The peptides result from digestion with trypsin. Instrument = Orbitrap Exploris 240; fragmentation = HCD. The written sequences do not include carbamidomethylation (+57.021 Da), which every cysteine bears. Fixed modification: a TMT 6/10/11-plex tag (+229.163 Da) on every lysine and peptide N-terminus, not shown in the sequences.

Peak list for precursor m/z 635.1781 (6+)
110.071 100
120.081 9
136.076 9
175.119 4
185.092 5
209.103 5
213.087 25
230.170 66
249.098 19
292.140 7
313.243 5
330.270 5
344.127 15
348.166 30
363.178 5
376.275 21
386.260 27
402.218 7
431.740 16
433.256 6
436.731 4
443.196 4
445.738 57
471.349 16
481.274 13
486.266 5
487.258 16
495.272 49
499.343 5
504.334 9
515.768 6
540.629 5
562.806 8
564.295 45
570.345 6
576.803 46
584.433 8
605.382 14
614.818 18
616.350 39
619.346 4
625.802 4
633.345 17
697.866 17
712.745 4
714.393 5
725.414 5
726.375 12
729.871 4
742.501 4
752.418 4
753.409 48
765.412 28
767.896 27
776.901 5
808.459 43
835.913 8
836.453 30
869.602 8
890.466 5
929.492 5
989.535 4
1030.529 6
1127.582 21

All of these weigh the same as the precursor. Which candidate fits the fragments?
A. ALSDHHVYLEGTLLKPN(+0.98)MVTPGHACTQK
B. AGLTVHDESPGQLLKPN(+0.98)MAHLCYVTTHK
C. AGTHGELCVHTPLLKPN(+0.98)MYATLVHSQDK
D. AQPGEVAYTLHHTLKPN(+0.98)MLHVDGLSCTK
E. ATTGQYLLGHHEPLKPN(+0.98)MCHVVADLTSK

Best fit: A
Matched b and y ions stand at 26 for A, 2 for B, 1 for C, 1 for D and 1 for E.

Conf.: probable
Peak assignments: Imm-H at 110.071, Imm-Y at 136.076, int PN(+0.98)-CO at 185.092, int HA at 209.103, int PN(+0.98) at 213.087, cleaved tag at 230.170, int PGH at 292.140, int PN(+0.98)M at 344.127, int PGHA at 363.178, y1 at 376.275, b6-H2O++ at 436.731, int PN(+0.98)MV at 443.196, b6++ at 445.738, int LK at 471.349, b7-H2O++ at 486.266, y6++ at 487.258, b7++ at 495.272, y2 at 504.334, y7++ at 515.768, y8++ at 564.295, int KPN(+0.98) at 570.345, b8++ at 576.803, int LLK at 584.433, y3 at 605.382, y9++ at 614.818, b4 at 616.350, b9++ at 633.345, b10++ at 697.866, b15+++ at 712.745, y15+++ at 714.393, a5 at 725.414, b11++ at 726.375, y11++ at 729.871, b5 at 753.409, y4 at 765.412, b12-H2O++ at 767.896, b12++ at 776.901, y13++ at 835.913, y5 at 836.453, b6 at 890.466, b7 at 989.535, y7 at 1030.529, y8 at 1127.582